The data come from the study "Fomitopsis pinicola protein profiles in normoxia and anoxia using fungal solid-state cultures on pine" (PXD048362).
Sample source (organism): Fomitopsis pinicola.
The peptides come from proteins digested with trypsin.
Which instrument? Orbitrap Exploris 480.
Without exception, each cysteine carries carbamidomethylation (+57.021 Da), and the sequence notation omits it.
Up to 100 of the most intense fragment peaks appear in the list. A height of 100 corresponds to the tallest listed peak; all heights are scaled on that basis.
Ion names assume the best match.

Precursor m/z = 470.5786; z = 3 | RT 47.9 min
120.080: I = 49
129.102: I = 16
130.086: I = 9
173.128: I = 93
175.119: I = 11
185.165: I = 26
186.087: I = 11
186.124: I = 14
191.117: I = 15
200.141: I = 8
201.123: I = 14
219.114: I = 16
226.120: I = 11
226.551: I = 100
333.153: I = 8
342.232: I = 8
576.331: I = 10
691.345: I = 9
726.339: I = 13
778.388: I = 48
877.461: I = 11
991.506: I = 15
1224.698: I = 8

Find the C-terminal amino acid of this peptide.
Residue: arginine (R).

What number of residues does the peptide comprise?
12 residues.

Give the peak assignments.
mz,ion
175.119,y1
576.331,y4
778.388,y6
877.461,y7
991.506,y8
201.123,b2
173.128,a2
186.087,AN internal
191.117,FA-28 internal
219.114,FA internal
333.153,FAN internal
120.080,imm F

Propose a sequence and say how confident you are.
1. SIFANVSDICKR - 99%

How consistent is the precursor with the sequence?
The computed m/z is 470.5784; the error is therefore +0.5 ppm.